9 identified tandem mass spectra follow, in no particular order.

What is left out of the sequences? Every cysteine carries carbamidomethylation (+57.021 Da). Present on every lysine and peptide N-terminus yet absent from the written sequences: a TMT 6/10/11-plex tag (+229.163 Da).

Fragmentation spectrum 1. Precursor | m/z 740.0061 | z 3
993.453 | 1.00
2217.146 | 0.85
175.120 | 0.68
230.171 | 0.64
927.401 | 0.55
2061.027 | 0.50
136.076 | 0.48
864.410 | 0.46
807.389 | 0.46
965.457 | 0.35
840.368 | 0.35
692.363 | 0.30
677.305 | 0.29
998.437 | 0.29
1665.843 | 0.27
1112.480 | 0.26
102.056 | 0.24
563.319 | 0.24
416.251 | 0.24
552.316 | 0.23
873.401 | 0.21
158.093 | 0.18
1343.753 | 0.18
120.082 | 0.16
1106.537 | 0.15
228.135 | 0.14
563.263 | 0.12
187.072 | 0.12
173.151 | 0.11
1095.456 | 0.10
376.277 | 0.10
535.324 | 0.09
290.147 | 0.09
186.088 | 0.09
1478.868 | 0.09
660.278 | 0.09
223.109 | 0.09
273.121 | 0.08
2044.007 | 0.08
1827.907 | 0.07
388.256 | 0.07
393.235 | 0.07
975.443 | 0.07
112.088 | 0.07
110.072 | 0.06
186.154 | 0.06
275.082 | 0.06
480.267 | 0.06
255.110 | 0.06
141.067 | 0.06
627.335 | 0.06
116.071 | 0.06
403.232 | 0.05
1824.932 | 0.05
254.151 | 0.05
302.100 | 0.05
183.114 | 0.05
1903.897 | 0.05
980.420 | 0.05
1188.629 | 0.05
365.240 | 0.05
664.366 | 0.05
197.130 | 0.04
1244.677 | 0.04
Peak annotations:
175.120 y1
290.147 y2
403.232 y3
563.263 y4
677.305 y5
840.368 y6
927.401 y7
998.437 y8
1112.480 y9
416.251 b1
563.319 b2
692.363 b3
807.389 b4
864.410 b5
993.453 b6
1106.537 b7
158.093 y1-17
273.121 y2-17
660.278 y5-17
980.420 y8-18
1095.456 y9-17
975.443 b6-18
388.256 a1
535.324 a2
664.366 a3
965.457 a6
186.088 internal-NA
187.072 internal-GE
228.135 internal-LN
275.082 internal-NC
302.100 internal-EDG
102.056 imm(E)
112.088 imm(R-17)
120.082 imm(F)
136.076 imm(Y)
230.171 whole tag
Candidate: WFEDGELNASYNCLDR [very high]
Formula: C94[13C]4H141N24[15N]O32S
Intensity explained: 70%
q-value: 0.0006
Precursor neutral mass: 2216.996 Da

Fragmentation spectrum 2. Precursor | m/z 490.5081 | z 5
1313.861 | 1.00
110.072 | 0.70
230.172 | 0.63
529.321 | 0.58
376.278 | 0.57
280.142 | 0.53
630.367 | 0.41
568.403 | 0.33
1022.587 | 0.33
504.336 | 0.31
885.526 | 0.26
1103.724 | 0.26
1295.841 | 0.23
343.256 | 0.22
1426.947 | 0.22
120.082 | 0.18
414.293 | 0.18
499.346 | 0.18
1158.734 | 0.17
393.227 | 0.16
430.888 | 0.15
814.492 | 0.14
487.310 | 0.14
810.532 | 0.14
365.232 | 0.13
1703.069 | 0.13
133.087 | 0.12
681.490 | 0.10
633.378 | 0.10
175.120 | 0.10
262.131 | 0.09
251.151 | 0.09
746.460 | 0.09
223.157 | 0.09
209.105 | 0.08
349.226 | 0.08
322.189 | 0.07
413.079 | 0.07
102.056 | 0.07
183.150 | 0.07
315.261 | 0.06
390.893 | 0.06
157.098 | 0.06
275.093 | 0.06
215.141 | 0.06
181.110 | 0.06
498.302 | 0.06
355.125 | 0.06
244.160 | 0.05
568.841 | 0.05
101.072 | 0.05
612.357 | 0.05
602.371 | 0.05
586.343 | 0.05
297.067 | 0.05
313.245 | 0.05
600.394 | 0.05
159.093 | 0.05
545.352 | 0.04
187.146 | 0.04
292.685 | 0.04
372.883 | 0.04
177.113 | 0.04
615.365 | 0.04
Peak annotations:
376.278 y1
504.336 y2
633.378 y3
746.460 y4
1103.724 y5
1313.861 y7
1426.947 y8
343.256 b1
414.293 b2
529.321 b3
630.367 b4
814.492 b6
885.526 b7
1022.587 b8
1703.069 b12
487.310 y2-17
244.160 y2-17^2
615.365 y3-18
600.394 y6-17^2
1295.841 y7-18
612.357 b4-18
315.261 a1
602.371 a4
181.110 internal-AH-28
187.146 internal-TI-28
209.105 internal-AH
215.141 internal-TI
223.157 internal-HL-28
251.151 internal-HL
280.142 internal-AAH
322.189 internal-AHL
393.227 internal-IAAH
568.403 internal-PIK
681.490 internal-LPIK
810.532 internal-PIKLE
101.072 imm(Q)
102.056 imm(E)
110.072 imm(H)
230.172 whole tag
Candidate: LADTIAAHLPIKLEQK [very high]
Formula: C104[13C]12H197N24[15N]3O29
Intensity explained: 81%
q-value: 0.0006
Species: Cupriavidus necator
Precursor neutral mass: 2447.504 Da

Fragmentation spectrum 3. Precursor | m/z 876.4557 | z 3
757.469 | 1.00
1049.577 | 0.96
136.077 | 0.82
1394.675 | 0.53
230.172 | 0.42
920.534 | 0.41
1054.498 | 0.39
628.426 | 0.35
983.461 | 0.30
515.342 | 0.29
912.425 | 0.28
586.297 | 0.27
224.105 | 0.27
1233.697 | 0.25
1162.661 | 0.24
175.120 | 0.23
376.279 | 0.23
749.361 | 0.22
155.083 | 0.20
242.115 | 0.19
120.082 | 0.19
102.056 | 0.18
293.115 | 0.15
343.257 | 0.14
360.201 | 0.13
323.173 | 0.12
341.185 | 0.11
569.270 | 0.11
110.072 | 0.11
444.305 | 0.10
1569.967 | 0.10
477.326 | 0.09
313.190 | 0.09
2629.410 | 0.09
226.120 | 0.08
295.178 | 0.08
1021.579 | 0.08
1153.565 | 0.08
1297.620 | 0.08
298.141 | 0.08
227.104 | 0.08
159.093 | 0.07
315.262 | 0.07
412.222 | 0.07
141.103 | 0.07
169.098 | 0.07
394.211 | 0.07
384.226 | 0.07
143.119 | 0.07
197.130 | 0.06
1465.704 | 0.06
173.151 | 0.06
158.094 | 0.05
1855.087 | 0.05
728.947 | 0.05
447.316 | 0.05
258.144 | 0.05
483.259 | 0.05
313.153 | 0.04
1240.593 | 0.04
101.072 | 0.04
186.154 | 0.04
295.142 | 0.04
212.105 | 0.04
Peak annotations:
175.120 y1
360.201 y3
586.297 y5
749.361 y6
912.425 y7
983.461 y8
1054.498 y9
1153.565 y10
1240.593 y11
1297.620 y12
1394.675 y13
1465.704 y14
343.257 b1
444.305 b2
515.342 b3
628.426 b4
757.469 b5
920.534 b6
1049.577 b7
1162.661 b8
1233.697 b9
158.094 y1-17
569.270 y5-17
315.262 a1
1021.579 a7
141.103 internal-AP-28
155.083 internal-PG
169.098 internal-AP
224.105 internal-PGS-18
226.120 internal-APG
227.104 internal-PE
242.115 internal-PGS
258.144 internal-SVA
293.115 internal-EY
298.141 internal-PEA
313.153 internal-APGS
341.185 internal-PGSV
412.222 internal-PGSVA
483.259 internal-PGSVAA
102.056 imm(E)
136.077 imm(Y)
230.172 whole tag
Candidate: ITAIEYEIAPGSVAAYYPEANR [very high]
Formula: C117[13C]4H184N27[15N]O37
Intensity explained: 84%
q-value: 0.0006
Species: Cupriavidus necator
Precursor neutral mass: 2626.345 Da

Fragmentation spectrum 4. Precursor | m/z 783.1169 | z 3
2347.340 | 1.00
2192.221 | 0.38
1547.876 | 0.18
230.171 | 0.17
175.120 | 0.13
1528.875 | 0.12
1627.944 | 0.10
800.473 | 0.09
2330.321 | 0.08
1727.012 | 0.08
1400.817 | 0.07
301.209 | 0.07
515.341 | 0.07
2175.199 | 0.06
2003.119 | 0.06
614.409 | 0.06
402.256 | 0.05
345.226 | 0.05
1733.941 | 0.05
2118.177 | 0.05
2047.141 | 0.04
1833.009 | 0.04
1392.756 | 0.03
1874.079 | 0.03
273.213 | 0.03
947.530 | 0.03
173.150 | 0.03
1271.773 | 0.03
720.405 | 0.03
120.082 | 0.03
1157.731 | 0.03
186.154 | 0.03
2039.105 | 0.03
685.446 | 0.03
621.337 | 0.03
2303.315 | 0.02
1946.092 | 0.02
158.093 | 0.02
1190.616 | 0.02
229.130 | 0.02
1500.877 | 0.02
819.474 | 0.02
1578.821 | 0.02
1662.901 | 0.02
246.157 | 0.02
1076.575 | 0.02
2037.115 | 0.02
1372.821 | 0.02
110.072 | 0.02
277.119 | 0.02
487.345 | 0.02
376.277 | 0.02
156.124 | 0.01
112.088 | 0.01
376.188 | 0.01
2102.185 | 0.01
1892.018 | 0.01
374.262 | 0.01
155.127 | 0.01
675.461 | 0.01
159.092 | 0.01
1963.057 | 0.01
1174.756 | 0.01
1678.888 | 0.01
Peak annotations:
175.120 y1
246.157 y2
345.226 y3
621.337 y5
720.405 y6
819.474 y7
947.530 y8
1076.575 y9
1190.616 y10
1547.876 y11
1662.901 y12
1733.941 y13
1833.009 y14
1946.092 y15
2047.141 y16
301.209 b1
402.256 b2
515.341 b3
614.409 b4
685.446 b5
800.473 b6
1157.731 b7
1271.773 b8
1400.817 b9
1528.875 b10
1627.944 b11
1727.012 b12
1874.079 b13
2003.119 b14
2102.185 b15
158.093 y1-17
229.130 y2-17
273.213 a1
374.262 a2
487.345 a3
1372.821 a9
1500.877 a10
2347.340 parent
277.119 internal-FE
376.188 internal-VFE
112.088 imm(R-17)
120.082 imm(F)
230.171 whole tag
Candidate: ATLVADKNEQVVFEVAR [very high]
Formula: C99[13C]8H177N25[15N]2O31
Intensity explained: 78%
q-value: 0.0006
Species: Cupriavidus necator
Precursor neutral mass: 2346.329 Da

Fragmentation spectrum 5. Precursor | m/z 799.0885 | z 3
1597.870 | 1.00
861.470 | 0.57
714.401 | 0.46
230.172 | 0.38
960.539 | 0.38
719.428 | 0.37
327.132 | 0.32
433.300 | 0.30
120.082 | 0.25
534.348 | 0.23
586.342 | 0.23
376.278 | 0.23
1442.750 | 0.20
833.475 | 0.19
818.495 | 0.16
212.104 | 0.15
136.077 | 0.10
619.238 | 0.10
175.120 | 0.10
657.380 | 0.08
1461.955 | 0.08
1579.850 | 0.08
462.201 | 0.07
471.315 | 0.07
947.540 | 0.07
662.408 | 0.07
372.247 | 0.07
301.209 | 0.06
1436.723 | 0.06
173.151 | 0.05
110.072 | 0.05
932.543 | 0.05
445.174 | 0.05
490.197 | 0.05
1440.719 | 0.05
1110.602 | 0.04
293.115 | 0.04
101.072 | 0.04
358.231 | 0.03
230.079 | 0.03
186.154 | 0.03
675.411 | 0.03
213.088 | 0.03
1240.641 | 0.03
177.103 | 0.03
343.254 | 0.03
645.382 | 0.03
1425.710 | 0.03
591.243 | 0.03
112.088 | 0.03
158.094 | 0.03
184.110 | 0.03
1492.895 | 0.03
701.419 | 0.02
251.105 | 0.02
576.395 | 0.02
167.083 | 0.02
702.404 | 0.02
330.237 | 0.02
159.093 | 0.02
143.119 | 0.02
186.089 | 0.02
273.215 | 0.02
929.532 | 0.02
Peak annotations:
376.278 y1
433.300 y2
534.348 y3
662.408 y4
719.428 y5
818.495 y6
301.209 b1
372.247 b2
471.315 b3
586.342 b4
657.380 b5
714.401 b6
861.470 b7
960.539 b8
645.382 y4-17
701.419 y5-18
702.404 y5-17
929.532 y7-17
273.215 a1
833.475 a7
932.543 a8
158.094 internal-GQ-28
184.110 internal-PN-28
186.089 internal-GQ
212.104 internal-PN
230.079 internal-ND
327.132 internal-PND
490.197 internal-PNDY
101.072 imm(Q)
120.082 imm(F)
136.077 imm(Y)
230.172 whole tag
Candidate: AAVDAGFVPNDYQVGQTGK [high]
Formula: C101[13C]8H169N25[15N]2O33
Intensity explained: 67%
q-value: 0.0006
Species: Cupriavidus necator
Precursor neutral mass: 2394.244 Da

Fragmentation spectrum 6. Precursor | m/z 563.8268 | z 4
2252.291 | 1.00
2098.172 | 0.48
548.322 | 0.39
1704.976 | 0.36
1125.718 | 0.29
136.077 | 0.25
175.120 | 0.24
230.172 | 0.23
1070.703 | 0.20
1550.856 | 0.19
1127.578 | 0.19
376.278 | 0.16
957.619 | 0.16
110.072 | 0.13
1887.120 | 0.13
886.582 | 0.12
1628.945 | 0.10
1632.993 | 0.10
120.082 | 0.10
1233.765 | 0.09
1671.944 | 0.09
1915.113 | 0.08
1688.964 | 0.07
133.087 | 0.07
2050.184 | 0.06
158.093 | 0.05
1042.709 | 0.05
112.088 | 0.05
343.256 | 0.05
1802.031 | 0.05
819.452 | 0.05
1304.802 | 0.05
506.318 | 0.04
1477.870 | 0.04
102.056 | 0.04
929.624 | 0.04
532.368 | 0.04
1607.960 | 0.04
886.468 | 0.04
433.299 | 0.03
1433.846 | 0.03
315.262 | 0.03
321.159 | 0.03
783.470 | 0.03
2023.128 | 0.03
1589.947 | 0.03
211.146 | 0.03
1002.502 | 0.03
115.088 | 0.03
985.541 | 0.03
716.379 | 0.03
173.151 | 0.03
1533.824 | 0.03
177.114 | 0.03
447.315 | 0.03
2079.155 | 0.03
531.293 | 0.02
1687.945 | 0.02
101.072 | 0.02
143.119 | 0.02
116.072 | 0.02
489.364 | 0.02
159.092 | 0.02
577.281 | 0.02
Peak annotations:
175.120 y1
548.322 y4
819.452 y6
886.582 b4
957.619 b5
1070.703 b6
1233.765 b7
1304.802 b8
1433.846 b9
1589.947 b10
1704.976 b11
1802.031 b12
1915.113 b13
158.093 y1-17
321.159 y2-17
531.293 y4-17
1002.502 y8-17
1687.945 b11-17
929.624 a5
1042.709 a6
1887.120 a13
2252.291 parent
102.056 imm(E)
112.088 imm(R-17)
136.077 imm(Y)
230.172 whole tag
Candidate: GKLEALYAERDPLYR [very high]
Formula: C97[13C]8H168N24[15N]2O28
Intensity explained: 58%
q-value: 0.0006
Species: Cupriavidus necator
Precursor neutral mass: 2251.278 Da

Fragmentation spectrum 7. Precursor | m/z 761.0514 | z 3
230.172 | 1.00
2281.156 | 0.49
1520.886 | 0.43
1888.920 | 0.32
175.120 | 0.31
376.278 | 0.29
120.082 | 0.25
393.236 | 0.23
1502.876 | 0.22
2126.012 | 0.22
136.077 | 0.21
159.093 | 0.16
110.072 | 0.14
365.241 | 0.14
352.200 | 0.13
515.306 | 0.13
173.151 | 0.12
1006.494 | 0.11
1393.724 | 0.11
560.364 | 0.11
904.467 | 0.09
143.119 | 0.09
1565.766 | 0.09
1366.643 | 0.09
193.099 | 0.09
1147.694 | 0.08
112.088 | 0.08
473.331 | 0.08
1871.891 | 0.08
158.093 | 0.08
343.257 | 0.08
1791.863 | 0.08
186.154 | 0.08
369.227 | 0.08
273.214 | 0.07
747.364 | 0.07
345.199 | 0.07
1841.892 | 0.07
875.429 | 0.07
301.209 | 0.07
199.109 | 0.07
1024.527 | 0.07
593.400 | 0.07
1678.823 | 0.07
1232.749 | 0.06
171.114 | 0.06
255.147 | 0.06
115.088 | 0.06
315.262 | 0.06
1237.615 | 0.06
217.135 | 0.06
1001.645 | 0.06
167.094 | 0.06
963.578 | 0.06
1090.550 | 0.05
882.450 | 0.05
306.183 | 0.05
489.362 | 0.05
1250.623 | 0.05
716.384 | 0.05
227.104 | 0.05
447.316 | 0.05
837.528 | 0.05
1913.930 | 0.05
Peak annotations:
175.120 y1
369.227 y3
904.467 y8
1090.550 y9
1237.615 y10
1393.724 y11
1565.766 y13
1791.863 y15
1888.920 y16
393.236 b1
716.384 b4
1678.823 b12
1841.892 b13
158.093 y1-17
255.147 y2-17
352.200 y3-17
1871.891 y16-17
365.241 a1
2281.156 parent
112.088 imm(R-17)
120.082 imm(F)
136.077 imm(Y)
159.093 imm(W)
230.172 whole tag
Candidate: YPPEGDRFWGPFYAPPR [very high]
Formula: C108[13C]4H150N25[15N]O26
Intensity explained: 53%
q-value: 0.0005
Precursor neutral mass: 2280.132 Da

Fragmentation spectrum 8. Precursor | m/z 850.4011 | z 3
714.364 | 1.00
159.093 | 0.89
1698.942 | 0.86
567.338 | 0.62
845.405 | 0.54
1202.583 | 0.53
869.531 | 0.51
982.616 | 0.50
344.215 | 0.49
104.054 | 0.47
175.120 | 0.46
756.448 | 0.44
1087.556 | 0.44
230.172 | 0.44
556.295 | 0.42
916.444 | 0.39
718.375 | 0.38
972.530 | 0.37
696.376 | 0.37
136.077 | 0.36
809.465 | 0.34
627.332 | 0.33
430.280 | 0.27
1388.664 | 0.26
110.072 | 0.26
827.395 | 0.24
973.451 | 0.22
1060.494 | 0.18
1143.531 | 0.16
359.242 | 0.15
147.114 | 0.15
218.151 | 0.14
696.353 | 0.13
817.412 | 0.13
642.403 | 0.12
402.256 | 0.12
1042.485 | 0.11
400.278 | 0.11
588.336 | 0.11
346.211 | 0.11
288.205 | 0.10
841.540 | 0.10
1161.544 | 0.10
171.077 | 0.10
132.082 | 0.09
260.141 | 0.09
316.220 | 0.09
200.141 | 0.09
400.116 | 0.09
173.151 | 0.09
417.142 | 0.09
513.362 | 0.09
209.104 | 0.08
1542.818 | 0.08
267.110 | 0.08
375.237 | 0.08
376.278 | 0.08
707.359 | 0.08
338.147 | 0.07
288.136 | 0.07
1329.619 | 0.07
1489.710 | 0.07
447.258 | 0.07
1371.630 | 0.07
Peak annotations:
175.120 y1
288.205 y2
359.242 y3
430.280 y4
567.338 y5
696.376 y6
809.465 y7
972.530 y8
1087.556 y9
1202.583 y10
1388.664 y11
1489.710 y12
344.215 b1
556.295 b3
627.332 b4
714.364 b5
845.405 b6
916.444 b7
1060.494 b9
1161.544 b10
1371.630 y11-17
696.353 b5-18
827.395 b6-18
1042.485 b9-18
1143.531 b10-18
1329.619 b11-18
316.220 a1
817.412 a6
209.104 internal-HA
260.141 internal-TW-28
267.110 internal-EH
288.136 internal-TW
338.147 internal-EHA
417.142 internal-WDD
104.054 imm(M)
110.072 imm(H)
136.077 imm(Y)
159.093 imm(W)
230.172 whole tag
Candidate: NPDASMAGSTWDDYIEHAAIR [very high]
Formula: C107[13C]4H166N29[15N]O37S
Intensity explained: 70%
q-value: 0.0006
Species: Cupriavidus necator
Precursor neutral mass: 2548.181 Da

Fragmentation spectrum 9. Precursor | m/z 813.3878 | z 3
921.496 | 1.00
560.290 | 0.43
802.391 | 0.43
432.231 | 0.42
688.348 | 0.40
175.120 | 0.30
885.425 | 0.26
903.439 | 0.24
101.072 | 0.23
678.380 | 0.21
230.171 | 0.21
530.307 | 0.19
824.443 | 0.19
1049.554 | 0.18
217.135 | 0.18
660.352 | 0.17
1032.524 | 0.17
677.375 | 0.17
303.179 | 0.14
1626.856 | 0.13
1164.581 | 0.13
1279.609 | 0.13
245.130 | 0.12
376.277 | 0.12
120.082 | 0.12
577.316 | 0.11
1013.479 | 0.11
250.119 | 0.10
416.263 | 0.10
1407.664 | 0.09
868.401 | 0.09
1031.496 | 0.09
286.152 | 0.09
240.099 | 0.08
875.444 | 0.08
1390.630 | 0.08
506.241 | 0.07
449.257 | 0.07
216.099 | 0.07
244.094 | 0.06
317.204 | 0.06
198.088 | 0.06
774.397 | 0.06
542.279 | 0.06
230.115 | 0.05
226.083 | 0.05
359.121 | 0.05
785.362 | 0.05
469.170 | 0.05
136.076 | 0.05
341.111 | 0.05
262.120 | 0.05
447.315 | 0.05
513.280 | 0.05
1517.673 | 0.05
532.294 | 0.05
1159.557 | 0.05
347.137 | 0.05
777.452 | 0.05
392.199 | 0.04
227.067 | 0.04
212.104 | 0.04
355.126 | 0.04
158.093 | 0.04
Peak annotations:
175.120 y1
303.179 y2
416.263 y3
530.307 y4
677.375 y5
824.443 y6
921.496 y7
1049.554 y8
1164.581 y9
1279.609 y10
1407.664 y11
317.204 b1
432.231 b2
560.290 b3
688.348 b4
802.391 b5
903.439 b6
1031.496 b7
1159.557 b8
1517.673 b11
158.093 y1-17
286.152 y2-17
513.280 y4-17
660.352 y5-17
1032.524 y8-17
1390.630 y11-17
542.279 b3-18
785.362 b5-17
885.425 b6-18
1013.479 b7-18
532.294 a3
774.397 a5
875.444 a6
198.088 internal-NT-18
212.104 internal-TQ-18
216.099 internal-NT
217.135 internal-PF-28
230.115 internal-TQ
244.094 internal-DQ
245.130 internal-PF
262.120 internal-FN
359.121 internal-QDD
392.199 internal-PFF
506.241 internal-PFFN
101.072 imm(Q)
120.082 imm(F)
230.171 whole tag
Candidate: SDQQNTQQDDQPFFNIQR [very high]
Formula: C100[13C]4H157N30[15N]O37
Intensity explained: 85%
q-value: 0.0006
Species: Cupriavidus necator
Precursor neutral mass: 2437.142 Da

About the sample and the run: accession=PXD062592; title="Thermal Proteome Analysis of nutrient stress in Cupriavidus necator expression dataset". Organism of origin: Cupriavidus necator H16. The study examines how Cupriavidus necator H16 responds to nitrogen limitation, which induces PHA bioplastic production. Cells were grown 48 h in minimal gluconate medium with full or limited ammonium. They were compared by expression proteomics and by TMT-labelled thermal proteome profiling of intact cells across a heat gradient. Proteins were digested with trypsin. Data acquired on Q Exactive. The software merged each recognised isotope cluster into one peak at charge 1.